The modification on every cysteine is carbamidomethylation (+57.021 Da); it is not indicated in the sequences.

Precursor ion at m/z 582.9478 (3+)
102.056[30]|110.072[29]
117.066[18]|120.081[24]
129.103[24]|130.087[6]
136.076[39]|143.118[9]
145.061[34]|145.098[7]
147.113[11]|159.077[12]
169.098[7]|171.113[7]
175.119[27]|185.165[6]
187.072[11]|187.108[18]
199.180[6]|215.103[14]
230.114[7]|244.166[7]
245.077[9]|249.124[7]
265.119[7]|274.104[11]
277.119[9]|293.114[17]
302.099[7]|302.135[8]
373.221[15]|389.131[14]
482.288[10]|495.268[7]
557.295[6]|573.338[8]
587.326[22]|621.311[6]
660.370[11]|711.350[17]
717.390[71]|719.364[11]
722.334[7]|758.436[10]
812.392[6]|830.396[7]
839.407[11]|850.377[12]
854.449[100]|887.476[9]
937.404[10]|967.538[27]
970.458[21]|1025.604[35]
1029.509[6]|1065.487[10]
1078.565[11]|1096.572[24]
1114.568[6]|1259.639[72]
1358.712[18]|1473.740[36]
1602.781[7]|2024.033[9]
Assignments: 175.12 -> y1; 373.22 -> y3; 573.34 -> y5; 660.37 -> y6; 717.39 -> y7; 854.45 -> y8; 967.54 -> y9; 1096.57 -> y10; 1259.64 -> y11; 1358.71 -> y12; 1473.74 -> y13; 1602.78 -> y14; 830.40 -> y15 2+; 145.06 -> b2; 274.10 -> b3; 389.13 -> b4; 1078.57 -> y10-H2O; 117.07 -> a2; 159.08 -> internal-GE-CO; 187.07 -> internal-GE; 187.11 -> internal-DV-CO; 215.10 -> internal-DV; 245.08 -> internal-ED; 265.12 -> internal-YE-CO; 293.11 -> internal-YE; 302.10 -> internal-GED; 102.06 -> immonium E; 110.07 -> immonium H; 136.08 -> immonium Y
Possible sequences:
1. SGEDVYELHGSSLPTR - 0.99
PTMs: none
Elemental formula: C74H115N21O28
Share of listed intensity explained: 65%
Cleavages seen: 13 of 15
Protein match: Centromere protein J C-terminal domain-containing protein (Tb11.02.0810, Q386I1)
Observed mass: 1745.822 Da
Residues whose order the peaks leave open: S12-L13, P14-T15

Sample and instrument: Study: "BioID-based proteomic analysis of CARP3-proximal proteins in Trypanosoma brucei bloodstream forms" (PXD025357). The biological material was derived from Trypanosoma brucei. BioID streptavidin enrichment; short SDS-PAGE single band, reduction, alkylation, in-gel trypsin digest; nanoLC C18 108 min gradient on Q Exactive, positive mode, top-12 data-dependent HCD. The digesting enzyme was trypsin. Measurements were performed with Q Exactive as the instrument. Fragment m/z values are singly charged equivalents where a charge could be assigned, and as recorded otherwise.